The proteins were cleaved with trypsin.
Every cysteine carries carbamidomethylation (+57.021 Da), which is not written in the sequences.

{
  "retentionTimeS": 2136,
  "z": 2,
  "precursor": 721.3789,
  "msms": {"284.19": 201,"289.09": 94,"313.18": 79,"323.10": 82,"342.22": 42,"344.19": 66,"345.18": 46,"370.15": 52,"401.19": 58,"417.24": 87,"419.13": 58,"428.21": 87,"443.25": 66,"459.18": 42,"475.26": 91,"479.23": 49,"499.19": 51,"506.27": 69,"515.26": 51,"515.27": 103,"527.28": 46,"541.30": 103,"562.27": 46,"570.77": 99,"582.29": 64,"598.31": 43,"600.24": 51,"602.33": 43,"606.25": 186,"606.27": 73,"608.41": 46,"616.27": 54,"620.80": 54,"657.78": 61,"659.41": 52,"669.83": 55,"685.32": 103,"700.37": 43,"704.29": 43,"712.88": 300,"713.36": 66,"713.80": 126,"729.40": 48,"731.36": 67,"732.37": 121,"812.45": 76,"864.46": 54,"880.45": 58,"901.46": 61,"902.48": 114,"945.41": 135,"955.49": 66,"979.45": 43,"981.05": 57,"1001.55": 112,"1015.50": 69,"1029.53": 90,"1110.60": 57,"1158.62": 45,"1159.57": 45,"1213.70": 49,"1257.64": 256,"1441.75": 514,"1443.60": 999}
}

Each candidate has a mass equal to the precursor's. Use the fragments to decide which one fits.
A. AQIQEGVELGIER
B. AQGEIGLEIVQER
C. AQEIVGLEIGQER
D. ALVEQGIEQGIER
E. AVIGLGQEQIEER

Option D.

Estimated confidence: 99%
Fragment ions:
284.19 b3+
428.21 internal EQGI
506.27 y9-H2O++
515.27 y9++
541.30 b5+
598.31 b6+
602.33 y5+
620.80 y11-NH3++
712.88 precursor-NH3++
713.36 y6-H2O+
731.36 y6+
901.46 y8+
1029.53 y9+
1257.64 y11+
1441.75 precursor+